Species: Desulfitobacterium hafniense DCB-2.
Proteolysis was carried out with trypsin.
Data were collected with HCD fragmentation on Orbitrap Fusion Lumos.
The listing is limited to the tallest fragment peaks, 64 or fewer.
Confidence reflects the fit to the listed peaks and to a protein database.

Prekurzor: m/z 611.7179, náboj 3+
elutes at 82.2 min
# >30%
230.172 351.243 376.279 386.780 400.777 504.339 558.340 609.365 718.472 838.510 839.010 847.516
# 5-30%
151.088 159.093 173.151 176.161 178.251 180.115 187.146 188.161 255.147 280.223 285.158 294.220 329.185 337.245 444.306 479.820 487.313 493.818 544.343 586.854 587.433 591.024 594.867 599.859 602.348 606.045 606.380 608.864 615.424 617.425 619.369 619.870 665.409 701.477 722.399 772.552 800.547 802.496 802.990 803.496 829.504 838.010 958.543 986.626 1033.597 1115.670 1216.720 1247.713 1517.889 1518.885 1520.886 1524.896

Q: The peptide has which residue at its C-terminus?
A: Lysine, i.e. K.

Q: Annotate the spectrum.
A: 376.28 (y1); 504.34 (y2); 617.43 (y3); 718.47 (y4); 847.52 (y5); 1033.60 (y6); 587.43 (b1); 294.22 (b1(2+)); 701.48 (b2); 351.24 (b2(2+)); 800.55 (b3); 400.78 (b3(2+)); 986.63 (b4); 493.82 (b4(2+)); 1115.67 (b5); 558.34 (b5(2+)); 1216.72 (b6); 608.86 (b6(2+)); 665.41 (b7(2+)); 487.31 (y2-NH3); 829.50 (y5-H2O); 599.86 (b6-H2O(2+)); 772.55 (a3); 606.05 (p-NH3(3+)); 159.09 (immonium W); 230.17 (cleaved tag); 606.38 (p-NH3(3+) iso1); 609.37 (b6(2+) iso1)

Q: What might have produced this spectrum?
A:
  [TMT6plex]-K[TMT6plex]NVWETIQK[TMT6plex] (firm, 99%)

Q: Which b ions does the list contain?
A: b1, b2, b3, b4, b5, b6 and b7.